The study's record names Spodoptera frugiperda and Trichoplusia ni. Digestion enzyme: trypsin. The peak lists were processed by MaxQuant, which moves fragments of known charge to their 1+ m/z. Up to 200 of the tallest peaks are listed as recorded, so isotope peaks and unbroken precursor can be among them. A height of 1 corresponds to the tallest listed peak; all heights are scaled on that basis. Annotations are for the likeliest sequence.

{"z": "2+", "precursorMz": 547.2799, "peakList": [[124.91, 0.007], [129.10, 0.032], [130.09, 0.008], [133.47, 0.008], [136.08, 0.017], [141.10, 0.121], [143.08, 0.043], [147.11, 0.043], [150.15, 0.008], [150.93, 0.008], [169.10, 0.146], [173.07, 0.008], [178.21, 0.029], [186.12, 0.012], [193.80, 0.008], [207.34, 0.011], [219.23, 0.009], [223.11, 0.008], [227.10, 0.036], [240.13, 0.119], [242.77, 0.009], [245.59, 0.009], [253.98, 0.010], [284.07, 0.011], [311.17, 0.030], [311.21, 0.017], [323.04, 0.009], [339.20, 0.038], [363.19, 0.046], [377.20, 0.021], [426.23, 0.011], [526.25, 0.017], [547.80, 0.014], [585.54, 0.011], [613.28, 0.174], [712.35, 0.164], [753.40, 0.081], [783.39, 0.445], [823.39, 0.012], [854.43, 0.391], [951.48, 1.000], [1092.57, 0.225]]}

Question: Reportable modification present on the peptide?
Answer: No reportable modification.

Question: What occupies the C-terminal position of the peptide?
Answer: Lysine, i.e. K.

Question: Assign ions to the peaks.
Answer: 129.10 is y_1-H2O; 130.09 is y_1-NH3; 136.08 is immonium Y; 141.10 is internal-AP-CO; 143.08 is b_2; 147.11 is y_1; 169.10 is internal-AP; 240.13 is b_3; 311.17 is b_4; 339.20 is internal-PAAV; 363.19 is y_3; 426.23 is internal-PAAVS; 526.25 is y_4; 613.28 is y_5; 712.35 is y_6; 783.39 is y_7; 854.43 is y_8; 951.48 is y_9

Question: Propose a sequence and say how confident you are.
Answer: AAPAAVSYSEK - confident, 99%

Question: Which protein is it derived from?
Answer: ubiquitinyl hydrolase 1 (LOC113501340, A0A7E5WC24, Trichoplusia ni), residues 672 to 682.

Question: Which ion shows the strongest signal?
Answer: The ion at m/z 951.48 is y_9, corresponding to the last 9 residues (PAAVSYSEK), charge 1+.

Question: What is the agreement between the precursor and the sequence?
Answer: From the calculated m/z, 547.2798, an error of +0.1 ppm follows.

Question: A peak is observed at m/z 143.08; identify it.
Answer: The peak at m/z 143.08 is b_2: the first 2 residues (AA), charge 1+.